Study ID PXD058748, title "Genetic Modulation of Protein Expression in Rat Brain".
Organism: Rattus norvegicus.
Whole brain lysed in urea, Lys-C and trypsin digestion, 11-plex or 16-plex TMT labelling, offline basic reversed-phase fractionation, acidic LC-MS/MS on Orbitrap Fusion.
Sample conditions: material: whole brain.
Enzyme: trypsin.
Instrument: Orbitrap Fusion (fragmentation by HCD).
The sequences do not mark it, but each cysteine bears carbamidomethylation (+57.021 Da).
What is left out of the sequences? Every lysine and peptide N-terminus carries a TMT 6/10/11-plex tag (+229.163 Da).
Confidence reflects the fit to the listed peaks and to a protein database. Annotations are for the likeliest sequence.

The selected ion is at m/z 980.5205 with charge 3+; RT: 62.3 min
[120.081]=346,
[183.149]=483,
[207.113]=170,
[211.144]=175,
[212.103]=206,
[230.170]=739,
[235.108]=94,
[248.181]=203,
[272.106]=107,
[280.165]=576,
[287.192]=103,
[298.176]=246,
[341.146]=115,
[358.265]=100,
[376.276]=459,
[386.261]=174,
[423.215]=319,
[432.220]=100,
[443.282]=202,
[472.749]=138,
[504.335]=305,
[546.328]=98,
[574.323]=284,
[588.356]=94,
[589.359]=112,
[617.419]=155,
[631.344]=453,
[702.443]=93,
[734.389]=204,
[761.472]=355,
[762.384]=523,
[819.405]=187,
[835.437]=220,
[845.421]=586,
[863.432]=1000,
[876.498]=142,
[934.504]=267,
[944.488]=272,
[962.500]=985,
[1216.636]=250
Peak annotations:
- 376.276: y1
- 504.335: y2
- 617.419: y3
- 761.472: y5
- 876.498: y6
- 1216.636: y9
- 287.192: b1
- 386.261: b2
- 443.282: b3
- 574.323: b4
- 631.344: b5
- 762.384: b6
- 863.432: b7
- 962.500: b8
- 845.421: b7-18
- 944.488: b8-18
- 358.265: a2
- 546.328: a4
- 734.389: a6
- 835.437: a7
- 934.504: a8
- 183.149: internal-PI-28
- 207.113: internal-SF-28
- 211.144: internal-PI
- 212.103: internal-PN
- 235.108: internal-SF
- 280.165: internal-TVP-18
- 298.176: internal-TVP
- 341.146: internal-PNE
- 120.081: imm. F
- 230.170: cleaved tag
Likeliest peptide: GVGMGMTVPISFAVFPNEDGSLQK - almost certain
Precursor mass error: +2.0 ppm; Bonds covered: 14 of 23; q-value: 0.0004; Protein: Heme-binding protein 1 (Hebp1, A0A9K3Y6Z3); Taxon: Rattus norvegicus